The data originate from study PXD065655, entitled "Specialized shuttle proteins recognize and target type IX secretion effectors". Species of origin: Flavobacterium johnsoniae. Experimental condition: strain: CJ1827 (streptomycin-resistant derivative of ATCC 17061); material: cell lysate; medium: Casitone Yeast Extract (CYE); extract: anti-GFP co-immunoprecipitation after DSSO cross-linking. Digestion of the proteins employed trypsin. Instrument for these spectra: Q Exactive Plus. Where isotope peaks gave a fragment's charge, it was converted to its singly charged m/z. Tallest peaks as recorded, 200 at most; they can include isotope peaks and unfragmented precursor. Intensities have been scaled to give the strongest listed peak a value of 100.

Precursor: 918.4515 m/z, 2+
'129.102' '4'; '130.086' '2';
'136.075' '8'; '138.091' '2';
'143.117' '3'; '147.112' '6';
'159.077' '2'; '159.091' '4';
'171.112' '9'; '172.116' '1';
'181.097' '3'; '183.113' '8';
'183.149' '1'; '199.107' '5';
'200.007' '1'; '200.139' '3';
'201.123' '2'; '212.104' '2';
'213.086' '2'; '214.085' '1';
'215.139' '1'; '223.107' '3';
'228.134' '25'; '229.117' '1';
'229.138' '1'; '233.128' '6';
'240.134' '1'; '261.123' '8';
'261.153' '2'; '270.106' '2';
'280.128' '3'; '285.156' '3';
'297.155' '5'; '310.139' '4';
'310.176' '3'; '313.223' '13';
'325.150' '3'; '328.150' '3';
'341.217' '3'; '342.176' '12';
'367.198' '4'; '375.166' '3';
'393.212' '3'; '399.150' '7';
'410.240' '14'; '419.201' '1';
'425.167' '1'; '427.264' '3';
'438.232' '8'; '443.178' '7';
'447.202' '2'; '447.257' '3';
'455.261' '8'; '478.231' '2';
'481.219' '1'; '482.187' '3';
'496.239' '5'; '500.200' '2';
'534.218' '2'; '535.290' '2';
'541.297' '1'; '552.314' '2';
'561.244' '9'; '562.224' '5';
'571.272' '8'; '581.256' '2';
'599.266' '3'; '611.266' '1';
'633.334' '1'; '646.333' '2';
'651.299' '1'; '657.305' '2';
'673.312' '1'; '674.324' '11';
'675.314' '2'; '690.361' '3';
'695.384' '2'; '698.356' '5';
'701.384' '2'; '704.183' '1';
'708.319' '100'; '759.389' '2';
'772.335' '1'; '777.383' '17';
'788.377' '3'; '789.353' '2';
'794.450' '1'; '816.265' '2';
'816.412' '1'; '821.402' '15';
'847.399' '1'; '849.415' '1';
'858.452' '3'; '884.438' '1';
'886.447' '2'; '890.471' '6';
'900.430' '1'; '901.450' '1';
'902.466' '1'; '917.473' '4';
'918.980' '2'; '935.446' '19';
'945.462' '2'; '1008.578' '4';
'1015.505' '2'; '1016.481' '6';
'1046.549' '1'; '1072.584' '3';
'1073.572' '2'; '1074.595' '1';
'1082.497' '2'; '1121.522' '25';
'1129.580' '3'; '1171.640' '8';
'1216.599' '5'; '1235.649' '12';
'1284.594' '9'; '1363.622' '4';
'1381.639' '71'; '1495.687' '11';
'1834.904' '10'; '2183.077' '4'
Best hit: LGGLNPYWNIPDE[Carbamidomethyl]YK (0.70); other (0.30)
Ions assigned:
mz,ion
129.102,y1-H2O
130.086,y1-NH3
136.075,imm Y
143.117,a2
147.112,y1
159.091,imm W
171.112,b2
172.116,b2 iso1
200.139,a3
212.104,int(NP)
213.086,int(PD)
228.134,b3
229.138,b3 iso1
233.128,int(PY-CO)
261.123,int(PY)
285.156,int(GLN)
310.176,y2
313.223,a4
341.217,b4
342.176,int(GGLN)
375.166,int(NPY)
399.150,int(PDE[Carbamidomethyl])
427.264,a5
438.232,b5-NH3
447.202,int(PYW)
455.261,b5
478.231,y3-H2O
496.239,y3
535.290,b6-NH3
552.314,b6
561.244,int(NPYW)
611.266,y4
674.324,int(PYWNI)
698.356,b7-NH3
708.319,y5
821.402,y6
901.450,b8
935.446,y7
1015.505,b9
1121.522,y8
1284.594,y9
1363.622,y10-H2O
1381.639,y10
1495.687,y11